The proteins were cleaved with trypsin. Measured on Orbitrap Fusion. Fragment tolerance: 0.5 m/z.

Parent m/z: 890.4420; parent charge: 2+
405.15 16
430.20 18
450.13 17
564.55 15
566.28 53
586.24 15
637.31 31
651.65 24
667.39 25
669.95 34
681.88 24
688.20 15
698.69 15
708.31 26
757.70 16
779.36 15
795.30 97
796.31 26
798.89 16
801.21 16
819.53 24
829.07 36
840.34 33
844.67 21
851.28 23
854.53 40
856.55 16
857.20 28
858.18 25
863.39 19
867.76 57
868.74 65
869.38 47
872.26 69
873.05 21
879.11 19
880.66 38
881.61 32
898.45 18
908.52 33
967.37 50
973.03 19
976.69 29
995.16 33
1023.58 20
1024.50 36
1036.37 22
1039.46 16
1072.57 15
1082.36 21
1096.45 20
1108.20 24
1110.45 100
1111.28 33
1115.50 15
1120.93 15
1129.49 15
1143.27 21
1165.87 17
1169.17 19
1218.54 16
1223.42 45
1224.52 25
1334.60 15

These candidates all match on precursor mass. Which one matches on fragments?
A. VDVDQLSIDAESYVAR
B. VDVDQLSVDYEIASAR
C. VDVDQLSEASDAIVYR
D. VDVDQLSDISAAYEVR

D (VDVDQLSDISAAYEVR). Matches among the b and y ions: 6 for A, 6 for B, 5 for C and 13 for D.

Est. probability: 0.99
Identified fragments: 566.28 (y4), 637.31 (y5), 708.31 (y6), 795.30 (y7), 908.52 (y8), 1023.58 (y9), 1110.45 (y10), 1223.42 (y11), 872.26 (b8), 1072.57 (b10), 1143.27 (b11), 1334.60 (y12-NH3), 967.37 (b9-H2O), 796.31 (y7+i), 1111.28 (y10+i), 1224.52 (y11+i)